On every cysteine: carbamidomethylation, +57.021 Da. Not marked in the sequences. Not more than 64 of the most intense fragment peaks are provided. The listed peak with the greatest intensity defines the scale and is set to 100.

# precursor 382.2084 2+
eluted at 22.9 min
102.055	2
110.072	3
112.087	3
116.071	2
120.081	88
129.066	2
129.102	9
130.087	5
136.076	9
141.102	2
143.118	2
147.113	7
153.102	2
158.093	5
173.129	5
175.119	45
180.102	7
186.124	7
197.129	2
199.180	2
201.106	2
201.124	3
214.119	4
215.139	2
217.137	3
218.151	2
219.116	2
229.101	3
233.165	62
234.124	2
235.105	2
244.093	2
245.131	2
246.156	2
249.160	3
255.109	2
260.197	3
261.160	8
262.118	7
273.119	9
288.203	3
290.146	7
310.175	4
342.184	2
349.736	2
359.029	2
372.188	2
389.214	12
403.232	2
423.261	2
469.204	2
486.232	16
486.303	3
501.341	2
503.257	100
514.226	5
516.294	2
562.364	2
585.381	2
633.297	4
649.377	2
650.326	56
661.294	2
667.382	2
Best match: FGGLQNK (moderate, 75%) / another sequence or form (very low, 25%)
Fragment ions:
* 147.11 = y1 +K
* 389.21 = y3 +QN
* 262.12 = b3 +FGG
* 503.26 = b5 +LQ
* 129.10 = y1-H2O
* 130.09 = y1-NH3
* 372.19 = y3-NH3
* 486.23 = b5-NH3
* 234.12 = a3
* 120.08 = Imm-F

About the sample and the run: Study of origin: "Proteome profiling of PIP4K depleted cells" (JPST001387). Organism: Homo sapiens. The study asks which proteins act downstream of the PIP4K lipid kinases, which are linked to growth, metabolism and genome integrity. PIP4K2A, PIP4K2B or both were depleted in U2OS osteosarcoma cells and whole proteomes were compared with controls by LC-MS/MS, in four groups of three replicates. The sample: strain: U2OS; material: cells. The protease used was trypsin. MS instrument: Q Exactive.